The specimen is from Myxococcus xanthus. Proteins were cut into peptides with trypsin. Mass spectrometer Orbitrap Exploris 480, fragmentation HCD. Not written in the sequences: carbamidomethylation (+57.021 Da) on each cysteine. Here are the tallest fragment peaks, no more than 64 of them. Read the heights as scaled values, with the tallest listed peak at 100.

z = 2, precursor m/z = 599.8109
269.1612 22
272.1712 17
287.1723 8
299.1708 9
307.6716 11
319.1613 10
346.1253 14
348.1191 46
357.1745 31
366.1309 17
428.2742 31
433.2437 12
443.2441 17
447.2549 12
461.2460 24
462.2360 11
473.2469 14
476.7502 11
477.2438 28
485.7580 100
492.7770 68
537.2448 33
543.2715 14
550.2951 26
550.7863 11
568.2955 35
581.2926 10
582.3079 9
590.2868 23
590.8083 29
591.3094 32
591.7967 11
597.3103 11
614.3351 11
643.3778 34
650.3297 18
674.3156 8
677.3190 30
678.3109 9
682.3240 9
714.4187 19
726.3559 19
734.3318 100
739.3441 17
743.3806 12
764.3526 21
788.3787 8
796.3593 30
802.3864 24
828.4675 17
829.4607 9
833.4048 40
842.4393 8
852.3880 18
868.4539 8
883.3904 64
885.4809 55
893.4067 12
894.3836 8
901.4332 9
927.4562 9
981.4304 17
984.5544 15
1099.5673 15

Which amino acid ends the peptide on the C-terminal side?
Residue: arginine (R).

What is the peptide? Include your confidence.
LDQVEADRPR
Confidence in the match: high

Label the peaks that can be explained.
y2 (272.1712) | y5(2+) (307.6716) | b3 (357.1745) | y3 (428.2742) | y8-H2O(2+) (476.7502) | y8-NH3(2+) (477.2438) | y8(2+) (485.7580) | y9(2+) (543.2715) | p-H2O(2+) (590.8083) | p-NH3(2+) (591.3094) | y5-NH3 (597.3103) | y5 (614.3351) | y6-NH3 (726.3559) | y6 (743.3806) | y7 (842.4393) | b8 (927.4562)
Probable co-eluting peptide: VAGEGSSVSEESSEAQSR [z=3] - y4 (461.2460) | y5 (590.2868) | y6 (677.3190) | y7 (764.3526)